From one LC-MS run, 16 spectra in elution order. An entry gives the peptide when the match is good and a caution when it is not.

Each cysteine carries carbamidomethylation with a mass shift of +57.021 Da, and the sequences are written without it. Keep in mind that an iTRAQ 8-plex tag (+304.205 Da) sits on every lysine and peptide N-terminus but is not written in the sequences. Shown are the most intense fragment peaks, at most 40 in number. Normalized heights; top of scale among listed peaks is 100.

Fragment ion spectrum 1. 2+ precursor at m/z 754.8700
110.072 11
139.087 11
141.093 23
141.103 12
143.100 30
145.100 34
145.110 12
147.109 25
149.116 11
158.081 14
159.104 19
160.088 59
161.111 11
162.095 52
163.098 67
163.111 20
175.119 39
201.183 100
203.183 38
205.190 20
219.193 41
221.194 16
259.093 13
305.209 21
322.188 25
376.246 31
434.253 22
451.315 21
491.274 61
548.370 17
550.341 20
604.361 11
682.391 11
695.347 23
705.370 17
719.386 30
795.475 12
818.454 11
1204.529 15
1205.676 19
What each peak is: 175.119 (y1 +R), 695.347 (y6), 434.253 (b1 +E)
Putative IDs: {"EYTDASFTNR selected as M+1": "tentative"}

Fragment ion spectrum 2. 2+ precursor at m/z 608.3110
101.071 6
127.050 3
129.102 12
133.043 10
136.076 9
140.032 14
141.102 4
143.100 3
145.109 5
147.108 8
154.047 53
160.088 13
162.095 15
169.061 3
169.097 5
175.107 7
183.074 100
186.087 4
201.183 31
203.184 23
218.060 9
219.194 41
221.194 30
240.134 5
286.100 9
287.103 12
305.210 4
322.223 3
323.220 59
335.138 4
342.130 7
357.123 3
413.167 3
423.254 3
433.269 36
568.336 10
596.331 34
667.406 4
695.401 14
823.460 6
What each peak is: 175.107 (y2 +GV), 335.138 (y3 +C), 433.269 (b1 +Q), 596.331 (b2 +Y), 695.401 (b3 +V), 823.460 (b4 +Q), 568.336 (a2), 667.406 (a3), 101.071 (immonium Q), 133.043 (immonium C(cam)), 136.076 (immonium Y), 305.210 (cleaved tag)
Putative IDs: {"QYVQGCGV selected as M+1": "firm"}

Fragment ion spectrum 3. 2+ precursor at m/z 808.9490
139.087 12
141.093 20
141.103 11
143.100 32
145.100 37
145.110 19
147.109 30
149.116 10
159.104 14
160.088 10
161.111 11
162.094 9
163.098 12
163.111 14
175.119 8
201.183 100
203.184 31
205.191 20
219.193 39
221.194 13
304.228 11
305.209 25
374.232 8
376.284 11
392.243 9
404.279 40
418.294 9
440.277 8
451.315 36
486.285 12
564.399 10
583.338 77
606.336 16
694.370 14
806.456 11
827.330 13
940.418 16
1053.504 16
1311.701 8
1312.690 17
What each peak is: 451.315 (y1 +K), 564.399 (y2 +L), 392.243 (b1 +S), 827.330 (b4 +CN(deam)C), 940.418 (b5 +L), 1053.504 (b6 +L), 305.209 (cleaved tag)
Putative IDs: {"SCN(deam)CLLLK": "good"}

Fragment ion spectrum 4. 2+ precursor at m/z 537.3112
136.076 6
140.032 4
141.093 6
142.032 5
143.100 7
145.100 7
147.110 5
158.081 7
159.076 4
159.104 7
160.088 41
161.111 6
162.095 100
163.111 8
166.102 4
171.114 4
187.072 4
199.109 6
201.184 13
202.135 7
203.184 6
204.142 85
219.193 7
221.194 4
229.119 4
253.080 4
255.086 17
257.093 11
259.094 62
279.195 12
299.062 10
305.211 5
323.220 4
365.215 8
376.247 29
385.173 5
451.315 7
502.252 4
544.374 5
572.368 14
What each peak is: 502.252 (y5), 376.247 (b1 +A), 572.368 (b3 +PV), 229.119 (y2-H2O), 544.374 (a3), 305.211 (cleaved tag)
Putative IDs: {"APVPTGEV": "speculative"}

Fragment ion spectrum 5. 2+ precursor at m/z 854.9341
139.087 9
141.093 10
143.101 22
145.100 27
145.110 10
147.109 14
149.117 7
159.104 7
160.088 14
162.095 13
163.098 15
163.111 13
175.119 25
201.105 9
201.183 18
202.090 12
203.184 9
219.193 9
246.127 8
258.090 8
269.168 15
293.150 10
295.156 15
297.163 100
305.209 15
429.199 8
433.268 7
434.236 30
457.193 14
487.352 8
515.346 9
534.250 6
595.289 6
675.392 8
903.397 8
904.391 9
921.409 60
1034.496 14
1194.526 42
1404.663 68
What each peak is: 175.119 (y1 +R), 434.236 (y4 +GTT), 921.409 (y8), 1034.496 (y9 +L), 1194.526 (y10 +C), 515.346 (b2 +PI), 903.397 (y8-H2O), 904.391 (y8-NH3), 487.352 (a2)
Putative IDs: {"PICLPCTEGTTR": "good"}

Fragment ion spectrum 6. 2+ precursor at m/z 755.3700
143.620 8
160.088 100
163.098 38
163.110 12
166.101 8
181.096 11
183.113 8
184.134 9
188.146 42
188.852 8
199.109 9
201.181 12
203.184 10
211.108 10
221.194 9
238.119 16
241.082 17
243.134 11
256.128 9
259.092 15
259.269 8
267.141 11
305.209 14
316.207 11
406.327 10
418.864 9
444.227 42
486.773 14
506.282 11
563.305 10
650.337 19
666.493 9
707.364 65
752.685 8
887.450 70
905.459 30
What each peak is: 506.282 (b3 +GGS), 563.305 (b4 +G), 650.337 (b5 +S), 707.364 (b6 +G), 905.459 (b8 +PT), 887.450 (b8-H2O), 238.119 (internal GPT-H2O), 256.128 (internal GPT), 305.209 (cleaved tag)
Putative IDs: {"GGSGSGPTIEEVD selected as M+1": "fair"}

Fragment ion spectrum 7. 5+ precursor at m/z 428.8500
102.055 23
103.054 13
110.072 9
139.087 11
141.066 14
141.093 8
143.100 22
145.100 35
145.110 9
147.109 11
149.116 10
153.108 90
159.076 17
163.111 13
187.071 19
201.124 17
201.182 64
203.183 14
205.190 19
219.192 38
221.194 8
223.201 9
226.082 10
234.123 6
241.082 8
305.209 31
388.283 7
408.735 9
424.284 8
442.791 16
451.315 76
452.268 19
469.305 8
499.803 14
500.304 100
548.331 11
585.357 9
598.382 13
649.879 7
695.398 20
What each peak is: 451.315 (y1 +K), 598.382 (y2 +F), 442.791 (b2^2 +FK), 500.304 (b3^2 +D), 585.357 (b5^2 +LG), 649.879 (b6^2 +E), 695.398 (y3-NH3), 548.331 (b4-NH3^2), 424.284 (a1), 102.055 (immonium E), 305.209 (cleaved tag)
Putative IDs: {"FKDLGEENFK selected as M+1": "firm"}

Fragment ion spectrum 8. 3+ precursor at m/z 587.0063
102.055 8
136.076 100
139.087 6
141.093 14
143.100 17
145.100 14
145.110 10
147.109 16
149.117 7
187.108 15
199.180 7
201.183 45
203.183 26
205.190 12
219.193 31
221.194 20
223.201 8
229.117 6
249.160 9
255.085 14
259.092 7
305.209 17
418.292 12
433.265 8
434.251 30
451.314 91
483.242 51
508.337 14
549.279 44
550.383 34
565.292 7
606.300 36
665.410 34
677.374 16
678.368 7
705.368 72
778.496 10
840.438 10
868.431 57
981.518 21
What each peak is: 451.314 (y1 +K), 550.383 (y2 +V), 665.410 (y3 +D), 778.496 (y4 +I), 434.251 (b1 +E), 549.279 (b2 +N(deam)), 606.300 (b3 +G), 705.368 (b4 +V), 868.431 (b5 +Y), 981.518 (b6 +L), 677.374 (a4), 840.438 (a5), 229.117 (internal ID), 102.055 (immonium E), 136.076 (immonium Y), 305.209 (cleaved tag)
Putative IDs: {"EN(deam)GVYLIDVK": "firm"}

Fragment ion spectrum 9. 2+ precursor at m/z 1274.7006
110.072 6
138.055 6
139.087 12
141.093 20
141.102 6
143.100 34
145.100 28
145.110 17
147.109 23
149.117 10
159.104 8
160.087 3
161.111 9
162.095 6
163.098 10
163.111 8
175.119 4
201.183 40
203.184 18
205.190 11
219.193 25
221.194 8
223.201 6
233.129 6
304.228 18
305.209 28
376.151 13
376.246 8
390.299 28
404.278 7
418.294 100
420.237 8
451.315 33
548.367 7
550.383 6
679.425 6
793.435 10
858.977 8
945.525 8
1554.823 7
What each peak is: 451.315 (y1 +K), 550.383 (y2 +V), 679.425 (y3 +E), 945.525 (y5 +HE), 1554.823 (y11), 418.294 (b1 +L), 793.435 (b4 +PYD), 390.299 (a1), 376.151 (internal PYD), 110.072 (immonium H), 305.209 (cleaved tag)
Putative IDs: {"LPYDVTPEQALAHEEVK selected as M+1": "good"}

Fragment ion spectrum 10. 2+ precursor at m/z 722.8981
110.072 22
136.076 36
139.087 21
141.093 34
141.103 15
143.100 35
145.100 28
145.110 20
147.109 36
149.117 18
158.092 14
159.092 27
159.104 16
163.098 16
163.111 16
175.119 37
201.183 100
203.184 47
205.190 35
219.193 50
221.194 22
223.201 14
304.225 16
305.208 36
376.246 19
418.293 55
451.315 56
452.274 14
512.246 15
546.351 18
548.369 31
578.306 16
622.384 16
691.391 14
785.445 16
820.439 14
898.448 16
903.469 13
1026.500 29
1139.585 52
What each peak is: 175.119 (y1 +R), 512.246 (y4 +YSS), 898.448 (y7 +SWL), 1026.500 (y8 +Q), 418.293 (b1 +L), 546.351 (b2 +Q), 158.092 (y1-NH3), 136.076 (immonium Y), 159.092 (immonium W)
Putative IDs: {"LQSWLYSSR selected as M+1": "firm"}

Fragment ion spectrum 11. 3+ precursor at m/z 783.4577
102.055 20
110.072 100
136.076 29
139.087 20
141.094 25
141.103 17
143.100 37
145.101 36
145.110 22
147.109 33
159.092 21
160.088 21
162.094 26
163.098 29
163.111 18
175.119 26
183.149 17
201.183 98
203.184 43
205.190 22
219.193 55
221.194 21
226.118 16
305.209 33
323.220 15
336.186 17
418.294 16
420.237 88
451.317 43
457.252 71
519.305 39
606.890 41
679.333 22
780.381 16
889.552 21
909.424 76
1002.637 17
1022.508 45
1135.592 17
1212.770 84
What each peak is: 175.119 (y1 +R), 457.252 (y4 +PQG), 889.552 (y5 +K), 1002.637 (y6 +I), 1212.770 (y8 +PL), 606.890 (y8^2), 420.237 (b1 +D), 519.305 (b2 +V), 679.333 (b3 +C), 780.381 (b4 +T), 909.424 (b5 +E), 1022.508 (b6 +L), 1135.592 (b7 +L), 102.055 (immonium E), 305.209 (cleaved tag)
Putative IDs: {"DVCTELLPLIKPQGR selected as M+1": "firm"}

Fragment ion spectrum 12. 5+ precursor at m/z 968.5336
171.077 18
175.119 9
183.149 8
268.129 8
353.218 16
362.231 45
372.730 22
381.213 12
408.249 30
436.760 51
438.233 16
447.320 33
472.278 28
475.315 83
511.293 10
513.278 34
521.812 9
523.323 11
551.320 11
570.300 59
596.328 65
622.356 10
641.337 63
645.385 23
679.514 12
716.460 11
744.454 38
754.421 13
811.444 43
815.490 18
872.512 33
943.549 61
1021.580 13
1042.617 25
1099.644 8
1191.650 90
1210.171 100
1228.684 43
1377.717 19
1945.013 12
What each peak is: 175.119 (y1 +R), 1945.013 (y17-NH3)
Putative IDs: {"ATGSRTSLLLAFGLLCLPWLQEGSAFPTIPLSRLFDNAMLR selected as M+1": "speculative", "GVRLLTDTLELTLGVTPEGN(deam)PPPTLLPSQETERAMEILK": "speculative", "GVRLLTDTLELTLGVTPEGNPPPTLLPSQETERAMEILK selected as M+1": "speculative"}

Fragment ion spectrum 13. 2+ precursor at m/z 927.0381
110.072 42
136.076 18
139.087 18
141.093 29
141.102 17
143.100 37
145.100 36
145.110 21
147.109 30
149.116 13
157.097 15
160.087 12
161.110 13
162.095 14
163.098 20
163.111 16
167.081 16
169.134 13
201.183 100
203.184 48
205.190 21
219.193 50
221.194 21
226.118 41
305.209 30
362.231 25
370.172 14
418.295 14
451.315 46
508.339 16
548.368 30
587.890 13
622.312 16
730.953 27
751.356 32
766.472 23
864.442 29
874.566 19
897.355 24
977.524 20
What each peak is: 451.315 (y1 +K), 874.566 (y5), 362.231 (b1 +G), 622.312 (b3 +ME), 751.356 (b4 +E), 864.442 (b5 +L), 977.524 (b6 +I), 305.209 (cleaved tag)
Putative IDs: {"GMEELIPLVNK selected as M+2": "tentative", "GMEELIPLVN(deam)K selected as M+1": "speculative"}
The extra dalton could be deamidation or an isotope peak.

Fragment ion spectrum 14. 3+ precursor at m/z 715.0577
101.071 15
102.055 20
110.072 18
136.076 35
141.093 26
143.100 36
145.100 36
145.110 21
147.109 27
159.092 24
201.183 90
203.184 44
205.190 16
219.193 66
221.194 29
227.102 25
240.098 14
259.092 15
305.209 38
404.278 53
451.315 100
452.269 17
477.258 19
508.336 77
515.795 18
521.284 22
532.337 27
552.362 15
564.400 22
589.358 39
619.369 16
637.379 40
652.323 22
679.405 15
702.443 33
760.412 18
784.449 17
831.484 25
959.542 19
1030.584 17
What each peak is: 451.315 (y1 +K), 508.336 (y2 +G), 637.379 (y3 +E), 784.449 (y4 +F), 404.278 (b1 +V), 532.337 (b2 +Q), 589.358 (b3 +G), 702.443 (b4 +L), 831.484 (b5 +E), 959.542 (b6 +Q), 1030.584 (b7 +A), 619.369 (y3-H2O), 101.071 (immonium Q), 102.055 (immonium E), 305.209 (cleaved tag)
Putative IDs: {"VQGLEQAVDNFEGK selected as M+1": "good"}

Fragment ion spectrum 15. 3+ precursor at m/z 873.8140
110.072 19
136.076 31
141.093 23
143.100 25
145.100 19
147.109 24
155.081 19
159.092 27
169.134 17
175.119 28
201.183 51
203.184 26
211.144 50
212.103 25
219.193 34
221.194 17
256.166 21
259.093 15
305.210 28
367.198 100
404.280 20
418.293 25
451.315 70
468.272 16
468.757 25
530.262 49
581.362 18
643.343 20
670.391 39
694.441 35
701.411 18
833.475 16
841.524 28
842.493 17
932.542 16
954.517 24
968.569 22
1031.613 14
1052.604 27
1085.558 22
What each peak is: 451.315 (y1 +K), 701.411 (y3 +SY), 968.569 (y6 +PGI), 468.272 (b1 +Y), 581.362 (b2 +L), 694.441 (b3 +I), 1052.604 (b6 +FPN), 136.076 (immonium Y), 305.210 (cleaved tag)
Putative IDs: {"YLIFPNPVCLEPGISYK selected as M+1": "good", "YLIFPN(deam)PVCLEPGISYK": "speculative"}
The extra dalton could be deamidation or an isotope peak.

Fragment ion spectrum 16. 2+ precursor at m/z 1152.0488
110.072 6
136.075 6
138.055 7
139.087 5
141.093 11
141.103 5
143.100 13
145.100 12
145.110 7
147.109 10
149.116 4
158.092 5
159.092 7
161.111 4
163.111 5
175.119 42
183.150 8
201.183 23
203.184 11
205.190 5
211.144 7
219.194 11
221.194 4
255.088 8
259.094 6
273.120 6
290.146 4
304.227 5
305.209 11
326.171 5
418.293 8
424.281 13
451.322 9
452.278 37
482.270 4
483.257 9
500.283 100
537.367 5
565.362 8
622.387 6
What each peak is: 175.119 (y1 +R), 290.146 (y2 +D), 500.283 (y4 +PL), 452.278 (b1 +F), 565.362 (b2 +L), 622.387 (b3 +G), 158.092 (y1-NH3), 273.120 (y2-NH3), 482.270 (y4-H2O), 483.257 (y4-NH3), 537.367 (a2), 183.150 (internal PL-CO), 211.144 (internal PL), 326.171 (internal DPL), 136.075 (immonium Y), 159.092 (immonium W)
Putative IDs: {"FLGWDDDYWSVDPLDR": "fair"}

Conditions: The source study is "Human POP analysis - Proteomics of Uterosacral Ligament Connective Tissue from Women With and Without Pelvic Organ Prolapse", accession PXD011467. The biological material was derived from Homo sapiens. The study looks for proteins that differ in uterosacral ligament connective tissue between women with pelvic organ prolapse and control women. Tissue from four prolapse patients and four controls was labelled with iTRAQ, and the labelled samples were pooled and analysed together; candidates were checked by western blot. Conditions of this sample: material: uterosacral ligament connective tissue. Enzyme used for proteolysis: trypsin. Instrument for these spectra: Q Exactive.